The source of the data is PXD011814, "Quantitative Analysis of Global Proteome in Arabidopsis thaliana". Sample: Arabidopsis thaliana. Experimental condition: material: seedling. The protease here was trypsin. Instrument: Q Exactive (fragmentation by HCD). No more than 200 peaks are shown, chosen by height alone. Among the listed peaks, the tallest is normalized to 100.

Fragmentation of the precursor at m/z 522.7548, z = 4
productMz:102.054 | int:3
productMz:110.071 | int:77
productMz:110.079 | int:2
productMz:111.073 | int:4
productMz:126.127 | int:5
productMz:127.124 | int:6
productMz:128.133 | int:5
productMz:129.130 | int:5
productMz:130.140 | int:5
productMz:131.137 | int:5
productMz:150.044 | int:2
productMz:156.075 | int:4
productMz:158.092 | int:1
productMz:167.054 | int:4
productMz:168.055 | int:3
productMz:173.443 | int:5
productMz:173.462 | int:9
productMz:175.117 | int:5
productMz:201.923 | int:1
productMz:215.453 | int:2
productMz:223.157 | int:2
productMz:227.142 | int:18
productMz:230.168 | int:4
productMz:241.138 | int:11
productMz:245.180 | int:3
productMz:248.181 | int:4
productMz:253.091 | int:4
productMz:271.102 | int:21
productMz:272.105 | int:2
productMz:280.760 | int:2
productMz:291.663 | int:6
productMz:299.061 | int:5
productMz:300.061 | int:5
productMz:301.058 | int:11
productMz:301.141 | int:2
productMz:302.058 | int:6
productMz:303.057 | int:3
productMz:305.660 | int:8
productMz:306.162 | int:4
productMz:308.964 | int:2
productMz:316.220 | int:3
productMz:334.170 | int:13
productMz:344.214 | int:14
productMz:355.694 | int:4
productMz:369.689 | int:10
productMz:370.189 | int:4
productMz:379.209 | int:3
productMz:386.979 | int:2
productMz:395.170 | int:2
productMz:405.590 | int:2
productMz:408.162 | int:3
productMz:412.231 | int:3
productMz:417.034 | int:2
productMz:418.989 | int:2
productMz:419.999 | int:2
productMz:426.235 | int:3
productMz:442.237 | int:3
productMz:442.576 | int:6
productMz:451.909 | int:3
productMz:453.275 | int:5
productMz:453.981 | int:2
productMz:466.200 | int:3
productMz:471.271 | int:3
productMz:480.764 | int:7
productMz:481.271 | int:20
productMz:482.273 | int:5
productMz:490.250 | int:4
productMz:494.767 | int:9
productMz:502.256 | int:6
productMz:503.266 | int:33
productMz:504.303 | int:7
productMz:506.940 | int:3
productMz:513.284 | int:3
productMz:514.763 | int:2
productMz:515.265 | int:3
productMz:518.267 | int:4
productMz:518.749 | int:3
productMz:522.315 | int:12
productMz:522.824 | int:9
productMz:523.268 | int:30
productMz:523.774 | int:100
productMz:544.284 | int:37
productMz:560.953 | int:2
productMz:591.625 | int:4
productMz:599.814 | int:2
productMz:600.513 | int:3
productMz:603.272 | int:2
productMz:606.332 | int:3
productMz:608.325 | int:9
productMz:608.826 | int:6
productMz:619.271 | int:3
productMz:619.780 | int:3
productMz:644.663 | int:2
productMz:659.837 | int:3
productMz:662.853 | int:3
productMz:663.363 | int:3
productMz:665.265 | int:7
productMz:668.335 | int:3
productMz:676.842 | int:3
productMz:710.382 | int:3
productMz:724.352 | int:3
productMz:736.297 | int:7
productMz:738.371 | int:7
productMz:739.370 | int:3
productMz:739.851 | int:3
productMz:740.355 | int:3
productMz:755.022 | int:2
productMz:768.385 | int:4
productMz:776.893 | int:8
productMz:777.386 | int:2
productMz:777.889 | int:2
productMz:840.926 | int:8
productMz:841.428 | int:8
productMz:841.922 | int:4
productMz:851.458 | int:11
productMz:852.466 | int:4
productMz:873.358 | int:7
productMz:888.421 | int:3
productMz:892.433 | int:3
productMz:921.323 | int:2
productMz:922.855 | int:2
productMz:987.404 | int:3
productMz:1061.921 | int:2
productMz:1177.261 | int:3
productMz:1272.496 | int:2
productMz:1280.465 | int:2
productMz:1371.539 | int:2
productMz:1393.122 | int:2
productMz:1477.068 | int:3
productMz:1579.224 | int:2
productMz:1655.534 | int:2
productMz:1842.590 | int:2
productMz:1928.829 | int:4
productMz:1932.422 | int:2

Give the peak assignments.
110.071 Imm-H; 271.102 y2; 481.271 b2; 344.214 b1; 334.170 b4^2; 851.458 b6; 241.138 b2^2; 369.689 b5^2; 494.767 b7^2; 608.325 b9^2; 305.660 b3^2; 841.428 b13^2+i; 776.893 b12^2; 840.926 b13^2; 736.297 y6; 738.371 b5; 873.358 y7; 665.265 y5; 608.826 b9^2+i; 127.124 reporter ion; 130.140 reporter ion; 126.127 reporter ion; 131.137 reporter ion; 129.130 reporter ion; 453.275 a2; 128.133 reporter ion; 482.273 b2+i; 852.466 b6+i; 230.168 whole tag; 253.091 y2-18; 768.385 b12-17^2; 111.073 Imm-H+i; 306.162 b3^2+i; 370.189 b5^2+i; 841.922 b13^2+2i; 518.267 b12^3; 739.851 y13^2; 379.209 GALH internal; 408.162 y3; 710.382 a5; 987.404 y8; 740.355 y13^2+i; 676.842 b10^2; 426.235 b6^2; 668.335 b10-17^2; 739.370 b5+i; 316.220 a1; 102.054 Imm-E; 619.271 y10^2; 599.814 b9-17^2; 560.953 b13^3; 272.105 y2+i

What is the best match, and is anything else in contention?
1. [+229.1629]-NHEGALHLNHAEQHHD (99%)

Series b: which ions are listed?
b1, b2, b3, b4, b5, b6, b7, b9, b10, b12 and b13.